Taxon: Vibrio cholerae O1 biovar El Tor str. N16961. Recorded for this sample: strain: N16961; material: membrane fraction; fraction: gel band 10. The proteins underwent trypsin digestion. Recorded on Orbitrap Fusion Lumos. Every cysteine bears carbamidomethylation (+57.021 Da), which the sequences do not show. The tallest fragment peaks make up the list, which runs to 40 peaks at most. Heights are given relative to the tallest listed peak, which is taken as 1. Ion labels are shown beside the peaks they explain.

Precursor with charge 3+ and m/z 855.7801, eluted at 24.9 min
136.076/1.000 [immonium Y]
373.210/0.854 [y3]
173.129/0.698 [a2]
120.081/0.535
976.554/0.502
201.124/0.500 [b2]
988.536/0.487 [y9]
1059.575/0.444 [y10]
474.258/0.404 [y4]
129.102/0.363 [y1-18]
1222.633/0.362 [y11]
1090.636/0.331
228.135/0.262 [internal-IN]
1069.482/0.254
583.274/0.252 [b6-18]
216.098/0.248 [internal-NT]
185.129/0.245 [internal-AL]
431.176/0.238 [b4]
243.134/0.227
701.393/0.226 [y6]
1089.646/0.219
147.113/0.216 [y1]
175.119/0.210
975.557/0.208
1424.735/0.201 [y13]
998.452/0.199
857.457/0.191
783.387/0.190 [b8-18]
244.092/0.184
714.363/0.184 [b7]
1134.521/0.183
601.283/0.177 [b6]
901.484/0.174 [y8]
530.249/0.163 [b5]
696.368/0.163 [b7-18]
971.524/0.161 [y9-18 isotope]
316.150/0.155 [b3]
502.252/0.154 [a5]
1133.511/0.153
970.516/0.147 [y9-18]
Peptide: SLDDVALSIINTTYASSINLTPEK (secure)
Chemical formula: C112H185N27O41
Intensity explained: 72%
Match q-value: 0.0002
Taxon: Vibrio cholerae
Precursor neutral mass: 2564.318 Da
Order taken from the database: S1-L2, S8-N11, S17-I18, N19-L20, P22-E23